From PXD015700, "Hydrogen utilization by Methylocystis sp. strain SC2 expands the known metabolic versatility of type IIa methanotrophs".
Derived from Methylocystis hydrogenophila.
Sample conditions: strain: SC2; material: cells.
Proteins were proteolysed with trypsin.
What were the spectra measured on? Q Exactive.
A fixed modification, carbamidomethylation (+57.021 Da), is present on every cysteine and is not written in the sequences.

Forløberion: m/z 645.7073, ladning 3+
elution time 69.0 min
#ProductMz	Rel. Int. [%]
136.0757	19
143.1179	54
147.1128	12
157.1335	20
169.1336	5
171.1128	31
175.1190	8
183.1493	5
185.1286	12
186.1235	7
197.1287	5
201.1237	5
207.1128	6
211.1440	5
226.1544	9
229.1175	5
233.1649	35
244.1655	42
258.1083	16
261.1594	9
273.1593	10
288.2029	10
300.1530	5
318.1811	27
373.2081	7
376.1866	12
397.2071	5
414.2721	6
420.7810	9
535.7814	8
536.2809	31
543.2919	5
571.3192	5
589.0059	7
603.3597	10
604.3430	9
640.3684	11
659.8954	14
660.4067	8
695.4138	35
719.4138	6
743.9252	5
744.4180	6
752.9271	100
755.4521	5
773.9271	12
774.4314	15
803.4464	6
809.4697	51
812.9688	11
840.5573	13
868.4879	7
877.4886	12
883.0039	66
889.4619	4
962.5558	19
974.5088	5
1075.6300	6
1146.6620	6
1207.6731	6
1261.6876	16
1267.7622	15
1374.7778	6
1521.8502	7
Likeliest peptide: AVFIDALSRPPKPEGLPK - almost certain, 99%
PTMs: none; Elemental formula: C90H147N23O24; Precursor error: +0.6 ppm; Bonds covered: 10 of 17; Measured neutral mass: 1934.100 Da; Order not shown by the fragments: A1-V2, S8-K12, P13-E14, G15-L16
Peak labels:
143.12 → a_2
147.11 → y_1
157.13 → int(AL-CO)
171.11 → b_2
183.15 → int(LP-CO)
185.13 → int(AL)
201.12 → int(LS)
211.14 → int(LP)
226.15 → y_2-H2O
229.12 → int(ID)
233.16 → int(FI-CO)
244.17 → y_2
261.16 → int(FI)
300.15 → int(IDA)
318.18 → b_3
376.19 → int(FID)
397.21 → int(PEGL)
414.27 → y_4
589.01 → y_16³⁺
603.36 → y_11²⁺
640.37 → y_6
659.90 → y_12²⁺
695.41 → y_13²⁺
743.93 → y_14-H2O²⁺
744.42 → y_14-NH3²⁺
752.93 → y_14²⁺
809.47 → y_15²⁺
883.00 → y_16²⁺
1374.78 → b_13-H2O
1521.85 → b_14